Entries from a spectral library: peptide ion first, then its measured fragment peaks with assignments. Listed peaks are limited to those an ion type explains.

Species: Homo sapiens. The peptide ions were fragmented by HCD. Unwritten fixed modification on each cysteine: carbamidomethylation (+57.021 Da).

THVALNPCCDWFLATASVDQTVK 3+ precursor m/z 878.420
110.072	181 <imm(H)>
120.081	492 <imm(F)>
129.103	212 <y1-18>
147.113	102 <y1>
159.092	64 <imm(W)>
185.129	70 <internal AL>
338.182	313 <b3>
347.230	77 <y3>
475.290	223 <y4>
590.319	349 <y5>
677.796	69 <b11(2+)>
689.376	290 <y6>
776.414	926 <y7>
807.872	86 <b13(2+)>
843.384	85 <b14(2+)>
847.451	632 <y8>
948.500	999 <y9>
1001.529	86 <y10-18>
1002.529	112 <y10-17>
1019.539	992 <y10>
1132.606	228 <y11>
Assignment confidence: 0.99